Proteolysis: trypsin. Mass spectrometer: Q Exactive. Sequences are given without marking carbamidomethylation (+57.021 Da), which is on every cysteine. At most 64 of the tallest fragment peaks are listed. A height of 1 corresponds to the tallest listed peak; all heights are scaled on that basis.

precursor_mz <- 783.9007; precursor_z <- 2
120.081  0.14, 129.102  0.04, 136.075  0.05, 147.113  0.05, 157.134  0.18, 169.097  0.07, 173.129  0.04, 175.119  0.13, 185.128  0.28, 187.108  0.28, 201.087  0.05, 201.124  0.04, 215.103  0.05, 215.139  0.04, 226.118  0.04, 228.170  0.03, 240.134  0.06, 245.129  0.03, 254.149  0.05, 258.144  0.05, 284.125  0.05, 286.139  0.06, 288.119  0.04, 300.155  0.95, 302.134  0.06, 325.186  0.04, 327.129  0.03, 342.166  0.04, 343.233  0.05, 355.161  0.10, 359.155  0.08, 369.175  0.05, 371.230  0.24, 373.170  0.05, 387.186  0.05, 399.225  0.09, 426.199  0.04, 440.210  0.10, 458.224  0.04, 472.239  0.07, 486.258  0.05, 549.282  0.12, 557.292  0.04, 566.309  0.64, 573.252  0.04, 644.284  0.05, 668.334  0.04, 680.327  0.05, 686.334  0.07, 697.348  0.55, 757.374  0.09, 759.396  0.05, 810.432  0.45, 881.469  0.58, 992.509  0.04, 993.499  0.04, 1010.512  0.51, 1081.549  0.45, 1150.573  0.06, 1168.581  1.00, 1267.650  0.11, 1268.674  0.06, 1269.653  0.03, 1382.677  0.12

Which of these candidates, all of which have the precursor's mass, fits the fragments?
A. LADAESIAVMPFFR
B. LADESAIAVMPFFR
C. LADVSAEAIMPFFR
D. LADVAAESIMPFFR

(C)
The counts of b and y ions that match are 7 for A, 7 for B, 17 for C and 12 for D.

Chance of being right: 0.99
Peaks accounted for: Imm-F (120.081), a(2) (157.134), int. VS-18 (169.097), y(1) (175.119), b(2) (185.128), int. VS (187.108), int. AE (201.087), int. DV (215.103), int. VSA-18 (240.134), int. PF (245.129), int. VSA (258.144), int. DVS-18 (284.125), int. ADV (286.139), int. SAE (288.119), b(3) (300.155), int. DVS (302.134), int. SAEA (359.155), a(4) (371.230), int. ADVS (373.170), int. VSAE (387.186), b(4) (399.225), b(5) (486.258), y(4)-17 (549.282), b(6) (557.292), y(4) (566.309), y(5)-17 (680.327), b(7) (686.334), y(5) (697.348), b(8) (757.374), y(6) (810.432), y(7) (881.469), y(8)-18 (992.509), y(8) (1010.512), y(9) (1081.549), y(10)-18 (1150.573), y(10) (1168.581), y(11) (1267.650), y(12) (1382.677)